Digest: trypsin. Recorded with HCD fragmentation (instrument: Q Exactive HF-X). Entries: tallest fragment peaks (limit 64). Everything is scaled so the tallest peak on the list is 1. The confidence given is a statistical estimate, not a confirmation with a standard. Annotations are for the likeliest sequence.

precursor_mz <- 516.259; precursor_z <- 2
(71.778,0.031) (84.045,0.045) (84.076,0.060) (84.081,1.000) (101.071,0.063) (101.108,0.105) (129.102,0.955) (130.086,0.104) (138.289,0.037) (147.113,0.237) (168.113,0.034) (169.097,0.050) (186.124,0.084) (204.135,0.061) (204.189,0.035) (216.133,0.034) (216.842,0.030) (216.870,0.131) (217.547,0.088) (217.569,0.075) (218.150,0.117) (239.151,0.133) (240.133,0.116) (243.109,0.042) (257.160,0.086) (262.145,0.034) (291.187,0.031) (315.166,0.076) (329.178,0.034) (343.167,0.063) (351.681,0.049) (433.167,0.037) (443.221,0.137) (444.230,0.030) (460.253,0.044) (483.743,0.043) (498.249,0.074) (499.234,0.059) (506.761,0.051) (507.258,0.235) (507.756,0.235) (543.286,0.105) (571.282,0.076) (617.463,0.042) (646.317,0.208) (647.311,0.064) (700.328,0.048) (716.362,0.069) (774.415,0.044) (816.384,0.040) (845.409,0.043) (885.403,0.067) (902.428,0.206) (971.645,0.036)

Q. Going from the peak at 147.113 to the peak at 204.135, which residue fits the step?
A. The observed gap, 57.022, agrees with the residue mass of glycine (G), 57.021.

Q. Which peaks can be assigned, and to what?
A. imm E-H2O = 84.045, imm K-NH3 = 84.081, imm Q = 101.071, a1 = 101.108, y1-H2O = 129.102, y1-NH3 = 130.086, y1 = 147.113, y2-H2O = 186.124, y2 = 204.135, b2 = 216.133, y3-NH3 = 315.166, p-H2O 2+ = 507.258, p-H2O 2+ isotope = 507.756, y5 = 543.286, b7 = 700.328, y8 = 816.384, b9 = 885.403

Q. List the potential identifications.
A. KSEGSPNQGK - 0.99

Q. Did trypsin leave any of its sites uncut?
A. 1 left uncut: after K1.

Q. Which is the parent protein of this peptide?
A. Ribosome-binding protein 1 (Rrbp1, Q99PL5), residues 762 to 771.

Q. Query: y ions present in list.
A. y1, y2, y5 and y8.